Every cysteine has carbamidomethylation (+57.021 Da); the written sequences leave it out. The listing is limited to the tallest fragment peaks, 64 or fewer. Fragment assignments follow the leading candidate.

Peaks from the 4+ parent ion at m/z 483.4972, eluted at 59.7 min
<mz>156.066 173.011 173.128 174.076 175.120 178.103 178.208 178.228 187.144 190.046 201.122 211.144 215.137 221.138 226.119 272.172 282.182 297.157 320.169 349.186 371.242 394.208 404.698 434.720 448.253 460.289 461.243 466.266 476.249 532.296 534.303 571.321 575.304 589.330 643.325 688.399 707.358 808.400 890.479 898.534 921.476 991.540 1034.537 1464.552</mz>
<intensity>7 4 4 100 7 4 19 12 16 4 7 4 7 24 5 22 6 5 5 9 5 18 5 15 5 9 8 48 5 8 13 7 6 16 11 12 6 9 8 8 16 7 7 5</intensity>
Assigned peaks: 272.172 [y2]; 534.303 [y4]; 890.479 [y7]; 991.540 [y8]; 201.122 [b2]; 175.120 [y1]; 282.182 [b3-H2O]; 371.242 [y3]; 173.128 [a2]
Sequence: ISVYYNEATGGK(+114.04)YVPR
Confidence in the match: 0.90
Elemental formula: C87H131N23O27
Theoretical neutral mass: 1929.9585 Da
Precursor error: +0.6 ppm
Protein: Tubulin beta chain (TUBB, P07437)
Location: 47-62
Organism: Homo sapiens
Precursor neutral mass: 1929.960 Da
Residues the ladder does not order: I1-S2, V3-A8, G10-K12

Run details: Sample organism: Homo sapiens. The sample: strain: HEK293T; material: cells; genotype: mysterin RING finger and ATPase mutant (H4014N/K2426A/K2775A) overexpression; extract: K-ε-GG ubiquitin remnant peptide enrichment. Protein digestion was performed with trypsin. The spectra come from Orbitrap Fusion Lumos, and fragmentation was by HCD.